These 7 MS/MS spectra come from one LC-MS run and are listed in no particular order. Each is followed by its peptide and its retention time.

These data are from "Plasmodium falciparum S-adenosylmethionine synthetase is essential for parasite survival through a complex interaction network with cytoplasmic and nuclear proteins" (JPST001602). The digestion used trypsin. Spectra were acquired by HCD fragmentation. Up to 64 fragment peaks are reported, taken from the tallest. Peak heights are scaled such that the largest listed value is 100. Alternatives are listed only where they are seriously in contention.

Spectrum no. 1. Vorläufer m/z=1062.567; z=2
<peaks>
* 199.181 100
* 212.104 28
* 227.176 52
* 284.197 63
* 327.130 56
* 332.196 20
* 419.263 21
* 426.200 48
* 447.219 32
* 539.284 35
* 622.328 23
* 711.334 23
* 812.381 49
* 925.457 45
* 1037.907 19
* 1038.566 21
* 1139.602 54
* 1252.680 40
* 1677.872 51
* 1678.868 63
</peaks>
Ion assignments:
332.20,y3+ +GQK
447.22,y4+ +N(deam)
711.33,y6+ +TY
812.38,y7+ +T
925.46,y8+ +L
1038.57,y9+ +I
1139.60,y10+ +T
1252.68,y11+ +I
1677.87,y15+
227.18,b2+ +LI
284.20,b3+ +G
199.18,a2+
212.10,int(PN)
327.13,int(PND)
426.20,int(PNDV)
539.28,int(PNDVI)
1678.87,y15+ 13C
Best hit: LIGYPNDVITILTTYN(deam)GQK - secure, 98%
Eluted at 42.2 min

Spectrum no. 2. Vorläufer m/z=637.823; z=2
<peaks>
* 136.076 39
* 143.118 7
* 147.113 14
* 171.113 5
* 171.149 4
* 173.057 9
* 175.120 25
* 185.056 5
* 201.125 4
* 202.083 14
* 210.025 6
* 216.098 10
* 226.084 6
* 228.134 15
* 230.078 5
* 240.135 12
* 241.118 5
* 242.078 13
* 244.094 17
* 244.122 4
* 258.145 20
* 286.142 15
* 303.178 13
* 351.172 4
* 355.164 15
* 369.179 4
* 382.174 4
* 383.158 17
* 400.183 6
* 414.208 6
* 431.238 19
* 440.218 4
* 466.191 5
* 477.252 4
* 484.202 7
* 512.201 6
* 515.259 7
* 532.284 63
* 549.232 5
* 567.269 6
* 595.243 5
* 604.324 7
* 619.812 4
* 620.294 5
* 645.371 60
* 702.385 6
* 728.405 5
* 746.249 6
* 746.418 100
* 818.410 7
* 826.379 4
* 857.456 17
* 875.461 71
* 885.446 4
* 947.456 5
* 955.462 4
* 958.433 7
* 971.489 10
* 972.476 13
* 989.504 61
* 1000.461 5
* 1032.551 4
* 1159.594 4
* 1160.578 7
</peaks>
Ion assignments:
175.12,y1+ +R
303.18,y2+ +Q
431.24,y3+ +Q
532.28,y4+ +T
645.37,y5+ +L
746.42,y6+ +T
875.46,y7+ +E
989.50,y8+ +N
173.06,b2+ +N(deam)G
286.14,b3+ +L
400.18,b4+ +N
972.48,b9+
414.21,y3-NH3+
515.26,y4-NH3+
728.41,y6-H2O+
857.46,y7-H2O+
971.49,y8-H2O+
382.17,b4-H2O+
383.16,b4-NH3+
512.20,b5-NH3+
258.15,a3+
143.12,int(GL-CO)
171.11,int(GL)
216.10,int(NE-CO)
226.08,int(NE-H2O)
228.13,int(LN)
244.09,int(NE)
Best hit: N(deam)GLNETLTQQR - secure, 98%
Eluted at 21.7 min

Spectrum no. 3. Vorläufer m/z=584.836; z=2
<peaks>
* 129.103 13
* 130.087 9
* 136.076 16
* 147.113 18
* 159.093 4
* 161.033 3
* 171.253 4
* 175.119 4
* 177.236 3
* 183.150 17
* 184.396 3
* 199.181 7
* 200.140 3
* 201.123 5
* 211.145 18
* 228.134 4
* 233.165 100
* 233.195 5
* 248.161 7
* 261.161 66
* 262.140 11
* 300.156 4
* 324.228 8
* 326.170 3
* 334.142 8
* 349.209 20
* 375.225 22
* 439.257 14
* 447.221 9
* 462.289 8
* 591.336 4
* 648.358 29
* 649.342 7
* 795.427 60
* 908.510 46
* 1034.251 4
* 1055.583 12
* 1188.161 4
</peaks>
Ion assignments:
147.11,y1+ +K
248.16,y2+ +T
349.21,y3+ +T
462.29,y4+ +I
591.34,y5+ +E
648.36,y6+ +G
795.43,y7+ +F
908.51,y8+ +I
1055.58,y9+ +F
261.16,b2+ +IF
129.10,y1-H2O+
130.09,y1-NH3+
233.17,a2+
300.16,int(GEI)
334.14,int(FGE)
447.22,int(IFGE)
Best hit: IFIFGEITTK - secure, 99%
Eluted at 37.4 min

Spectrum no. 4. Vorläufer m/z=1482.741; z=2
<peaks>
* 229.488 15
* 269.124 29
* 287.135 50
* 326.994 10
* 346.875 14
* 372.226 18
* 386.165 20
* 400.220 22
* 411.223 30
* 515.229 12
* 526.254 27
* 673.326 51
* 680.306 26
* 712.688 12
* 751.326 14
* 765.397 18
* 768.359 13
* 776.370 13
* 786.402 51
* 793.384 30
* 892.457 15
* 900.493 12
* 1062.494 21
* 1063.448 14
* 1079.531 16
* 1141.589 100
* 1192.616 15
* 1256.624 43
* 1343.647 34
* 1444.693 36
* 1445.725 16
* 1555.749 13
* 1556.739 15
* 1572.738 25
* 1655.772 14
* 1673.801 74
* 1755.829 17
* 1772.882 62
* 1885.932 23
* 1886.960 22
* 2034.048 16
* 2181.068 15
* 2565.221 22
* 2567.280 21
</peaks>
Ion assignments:
411.22,y3+ +YTK
526.25,y4+ +D
673.33,y5+ +F
786.40,y6+ +L
1141.59,y10+
1256.62,y11+ +N(deam)
1343.65,y12+ +S
1444.69,y13+ +T
1572.74,y14+ +Q
1673.80,y15+ +T
1772.88,y16+ +V
1885.93,y17+ +I
2565.22,y23+
287.14,b3+ +ATN
400.22,b4+ +L
1079.53,b10+
1192.62,b11+ +I
1555.75,y14-NH3+
1655.77,y15-H2O+
1755.83,y16-NH3+
269.12,b3-H2O+
768.36,b8-NH3+
1062.49,b10-NH3+
372.23,a4+
386.17,int(PSNS)
680.31,int(PSNSFF)
1556.74,y14-NH3+ 13C
Best hit: ATNLPSNSFFIVTQTSN(deam)GNALLFDYTK - secure, 98%
Eluted at 42.9 min

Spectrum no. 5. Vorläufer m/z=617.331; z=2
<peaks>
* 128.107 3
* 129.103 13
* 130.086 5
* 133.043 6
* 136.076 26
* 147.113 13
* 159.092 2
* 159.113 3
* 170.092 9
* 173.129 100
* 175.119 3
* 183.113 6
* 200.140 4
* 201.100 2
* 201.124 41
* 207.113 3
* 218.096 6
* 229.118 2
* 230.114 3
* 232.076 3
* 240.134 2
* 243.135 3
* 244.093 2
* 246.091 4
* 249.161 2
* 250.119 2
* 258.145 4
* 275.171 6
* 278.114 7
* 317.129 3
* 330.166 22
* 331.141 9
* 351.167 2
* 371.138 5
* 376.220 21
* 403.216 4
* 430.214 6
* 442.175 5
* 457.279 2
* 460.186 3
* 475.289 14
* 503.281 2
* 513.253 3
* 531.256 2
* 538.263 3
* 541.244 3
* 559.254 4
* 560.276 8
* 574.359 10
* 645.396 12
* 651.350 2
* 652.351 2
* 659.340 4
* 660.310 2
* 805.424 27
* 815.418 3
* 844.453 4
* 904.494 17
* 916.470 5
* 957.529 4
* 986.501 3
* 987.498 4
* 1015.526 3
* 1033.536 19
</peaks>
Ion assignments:
147.11,y1+ +K
275.17,y2+ +Q
376.22,y3+ +T
475.29,y4+ +V
574.36,y5+ +V
645.40,y6+ +A
805.42,y7+ +C(cam)
403.22,y7++
904.49,y8+ +V
1033.54,y9+ +E
201.12,b2+ +SI
330.17,b3+ +E
660.31,b6+ +VC(cam)A
129.10,y1-H2O+
130.09,y1-NH3+
258.15,y2-NH3+
457.28,y4-H2O+
1015.53,y9-H2O+
183.11,b2-H2O+
173.13,a2+
229.12,int(EV)
230.11,int(TQ)
232.08,int(C(cam)A)
243.14,int(IE)
331.14,int(VC(cam)A)
430.21,int(VC(cam)AV)
460.19,int(EVC(cam)A)
133.04,Imm-C(cam)
Best hit: SIEVC(cam)AVVTQK - secure, 99%
Eluted at 24.9 min

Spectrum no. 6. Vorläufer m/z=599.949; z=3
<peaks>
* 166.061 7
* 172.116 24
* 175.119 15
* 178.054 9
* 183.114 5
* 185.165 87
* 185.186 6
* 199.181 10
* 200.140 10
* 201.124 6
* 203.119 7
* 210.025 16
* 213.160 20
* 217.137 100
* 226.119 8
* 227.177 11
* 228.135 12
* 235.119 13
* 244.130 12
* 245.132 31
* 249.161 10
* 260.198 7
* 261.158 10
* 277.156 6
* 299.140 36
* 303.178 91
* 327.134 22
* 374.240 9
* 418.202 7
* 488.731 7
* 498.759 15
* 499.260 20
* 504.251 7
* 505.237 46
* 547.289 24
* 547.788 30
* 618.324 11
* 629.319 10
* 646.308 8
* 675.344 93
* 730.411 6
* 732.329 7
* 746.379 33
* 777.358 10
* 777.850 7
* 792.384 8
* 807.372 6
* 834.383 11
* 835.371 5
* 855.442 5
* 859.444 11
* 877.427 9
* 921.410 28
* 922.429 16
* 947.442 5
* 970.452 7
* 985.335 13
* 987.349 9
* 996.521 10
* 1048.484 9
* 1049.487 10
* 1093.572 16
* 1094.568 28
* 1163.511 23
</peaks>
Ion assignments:
175.12,y1+ +R
303.18,y2+ +Q
418.20,y3+ +D
505.24,y4+ +S
618.32,y5+ +I
675.34,y6+ +G
746.38,y7+ +A
877.43,y8+ +M
1048.48,y10+ +GN
1163.51,y11+ +N(deam)
646.31,y12++ +K
777.36,y14++ +FD
245.13,b2+ +ML
807.37,b7+
921.41,b8+ +N
217.14,a2+
183.11,int(IS-H2O)
201.12,int(IS)
244.13,int(DK)
261.16,int(LF)
1049.49,y10+ 13C
Best hit: MLFDKN(deam)GNMAGISDQR - secure, 98%
Eluted at 26.9 min

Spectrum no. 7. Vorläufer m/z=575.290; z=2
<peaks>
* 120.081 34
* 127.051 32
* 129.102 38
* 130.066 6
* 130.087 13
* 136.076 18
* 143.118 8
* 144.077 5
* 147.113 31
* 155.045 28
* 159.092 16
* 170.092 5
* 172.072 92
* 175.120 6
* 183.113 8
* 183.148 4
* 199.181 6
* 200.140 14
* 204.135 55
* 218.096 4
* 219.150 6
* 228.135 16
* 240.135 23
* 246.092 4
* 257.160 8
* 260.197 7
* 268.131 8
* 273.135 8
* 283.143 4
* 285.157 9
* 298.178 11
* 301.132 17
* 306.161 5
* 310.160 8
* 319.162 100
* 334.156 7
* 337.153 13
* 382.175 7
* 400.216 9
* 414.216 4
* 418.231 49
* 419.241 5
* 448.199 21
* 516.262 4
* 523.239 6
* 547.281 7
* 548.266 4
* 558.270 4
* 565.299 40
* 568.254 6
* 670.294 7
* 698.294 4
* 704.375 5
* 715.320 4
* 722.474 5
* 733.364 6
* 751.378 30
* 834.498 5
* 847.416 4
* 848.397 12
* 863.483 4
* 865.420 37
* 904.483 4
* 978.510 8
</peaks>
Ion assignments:
147.11,y1+ +K
204.14,y2+ +G
319.16,y3+ +N(deam)
418.23,y4+ +V
565.30,y5+ +F
751.38,y6+ +W
865.42,y7+ +N
978.51,y8+ +I
172.07,b2+ +GN
285.16,b3+ +I
129.10,y1-H2O+
130.09,y1-NH3+
848.40,y7-NH3+
155.05,b2-NH3+
268.13,b3-NH3+
382.18,b4-NH3+
568.25,b5-NH3+
715.32,b6-NH3+
144.08,a2+
257.16,a3+
200.14,int(NI-CO)
228.14,int(NI)
273.14,int(NW-CO)
301.13,int(NW)
306.16,int(WF-CO)
334.16,int(WF)
414.22,int(INW)
448.20,int(NWF)
120.08,Imm-F
159.09,Imm-W
Best hit: GNINWFVN(deam)GK - secure, 99%
Eluted at 30.4 min